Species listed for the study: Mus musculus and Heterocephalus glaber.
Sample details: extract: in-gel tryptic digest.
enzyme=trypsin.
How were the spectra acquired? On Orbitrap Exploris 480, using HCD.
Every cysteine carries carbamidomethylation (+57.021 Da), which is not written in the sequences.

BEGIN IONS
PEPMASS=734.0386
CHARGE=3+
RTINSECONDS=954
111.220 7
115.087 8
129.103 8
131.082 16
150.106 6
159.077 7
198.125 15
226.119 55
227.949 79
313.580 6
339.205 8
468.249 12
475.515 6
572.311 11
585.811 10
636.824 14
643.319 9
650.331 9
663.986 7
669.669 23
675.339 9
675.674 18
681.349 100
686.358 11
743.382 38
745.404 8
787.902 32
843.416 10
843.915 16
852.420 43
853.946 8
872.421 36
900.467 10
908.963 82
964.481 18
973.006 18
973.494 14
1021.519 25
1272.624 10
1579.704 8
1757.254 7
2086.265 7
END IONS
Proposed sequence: SAPQIESSKGTNKEGGGPVNSR, probability 90%
Chemical formula: C89H150N30O35
Monoisotopic mass: 2199.0880 Da
Mass error: +2.7 ppm
Intensity explained: 68%
Cleavages seen: 10 of 21
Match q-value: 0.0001
Neutral mass: 2199.094 Da
Peak identities:
- a2, 131.082
- b2, 159.077
- int(PQ-CO), 198.125
- int(PQ), 226.119
- int(PQI), 339.205
- int(PQIE), 468.249
- y5, 572.311
- y13²⁺, 636.824
- y20³⁺, 681.349
- y7, 686.358
- y8, 743.382
- y16²⁺, 787.902
- y17-H2O²⁺, 843.416
- y17-NH3²⁺, 843.915
- y17²⁺, 852.420
- y9, 872.421
- y18²⁺, 908.963
- y19-NH3²⁺, 964.481
- y19²⁺, 973.006
- y20²⁺, 1021.519
- y13, 1272.624